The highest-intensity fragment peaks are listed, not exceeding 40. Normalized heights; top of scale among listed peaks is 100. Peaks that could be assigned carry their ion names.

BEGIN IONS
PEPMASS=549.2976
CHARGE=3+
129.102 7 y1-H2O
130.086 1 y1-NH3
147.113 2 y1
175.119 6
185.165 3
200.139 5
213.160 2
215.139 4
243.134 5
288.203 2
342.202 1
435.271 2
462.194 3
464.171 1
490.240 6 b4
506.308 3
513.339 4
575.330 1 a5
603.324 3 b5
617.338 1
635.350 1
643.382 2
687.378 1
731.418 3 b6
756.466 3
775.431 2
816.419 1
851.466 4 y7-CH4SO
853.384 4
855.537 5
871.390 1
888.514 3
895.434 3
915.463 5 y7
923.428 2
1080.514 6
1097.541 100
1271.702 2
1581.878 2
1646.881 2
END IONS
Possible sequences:
- RGFEIKPFM[Oxidation]LTYK [90%]
Mods: oxidation on M9; Formula: C78H120N18O19S; Calculated monoisotopic mass: 1644.8698 Da; Bond coverage: 4 of 12; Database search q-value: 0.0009; Protein match: Putative peptidase M50 (NCAV_0031, A0A2K5ANL1); Species: Candidatus Nitrosocaldus; Neutral mass: 1644.871 Da

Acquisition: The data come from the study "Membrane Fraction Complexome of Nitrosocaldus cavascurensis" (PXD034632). Sample source (organism): Candidatus Nitrosocaldus cavascurensis. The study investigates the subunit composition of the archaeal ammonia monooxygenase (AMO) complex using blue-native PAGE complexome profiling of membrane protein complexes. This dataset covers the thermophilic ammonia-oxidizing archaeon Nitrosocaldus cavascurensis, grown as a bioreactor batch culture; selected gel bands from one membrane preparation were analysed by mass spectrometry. Recorded for this sample: material: cell membrane fraction; medium: freshwater medium with 1 mM ammonium chloride and 1 mM pyruvate; setting: bioreactor batch culture at 68 °C, pH 7.0; extract: n-dodecyl-beta-D-maltoside solubilized membrane proteins, blue-native PAGE gel bands. Enzyme used for proteolysis: trypsin. MS used: Q Exactive HF. Where isotope peaks gave a fragment's charge, it was converted to its singly charged m/z.